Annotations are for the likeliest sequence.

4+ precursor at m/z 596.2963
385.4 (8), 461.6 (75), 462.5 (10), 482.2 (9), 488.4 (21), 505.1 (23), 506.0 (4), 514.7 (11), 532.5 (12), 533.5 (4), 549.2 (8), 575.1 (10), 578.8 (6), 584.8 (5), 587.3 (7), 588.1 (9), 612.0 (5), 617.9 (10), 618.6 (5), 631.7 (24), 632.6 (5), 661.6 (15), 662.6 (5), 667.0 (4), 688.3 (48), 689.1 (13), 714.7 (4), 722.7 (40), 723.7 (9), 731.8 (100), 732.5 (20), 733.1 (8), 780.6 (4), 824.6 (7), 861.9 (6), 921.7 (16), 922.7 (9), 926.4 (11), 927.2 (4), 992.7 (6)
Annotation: 731.8 b15^2+ | 461.6 y7^2+ | 688.3 b14^2+ | 722.7 b15-H2O^2+ | 631.7 b13^2+ | 505.1 y8^2+ | 488.4 b15^3+ | 921.7 y7 | 661.6 y5 | 532.5 y4 | 926.4 b18^2+ | 575.1 b12^2+ or b17^3+ | 617.9 b18^3+ or y10^2+ | 922.7 y7 isotope | 385.4 y3 | 587.3 y16^3+ | 824.6 y6 | 861.9 b17^2+ | 662.6 y5 isotope | 533.5 y4 isotope
Ranked matches:
1) TAHGWAAHDGSGILSPYEFPLR 90%
Formula: C109H156N30O31
Error: +0.3 ppm
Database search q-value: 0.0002
Observed mass: 2381.156 Da

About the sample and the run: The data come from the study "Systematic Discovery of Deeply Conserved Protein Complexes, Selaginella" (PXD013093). The sample was prepared from Selaginella moellendorffii. Sample conditions: run type: fraction series; material: green tissue; extract: native protein extract, size exclusion chromatography; fraction: SEC fraction 23. Proteins were cut into peptides with trypsin. MS instrument: Orbitrap Fusion Lumos. Low-resolution MS/MS; allow 0.5 m/z on fragment masses.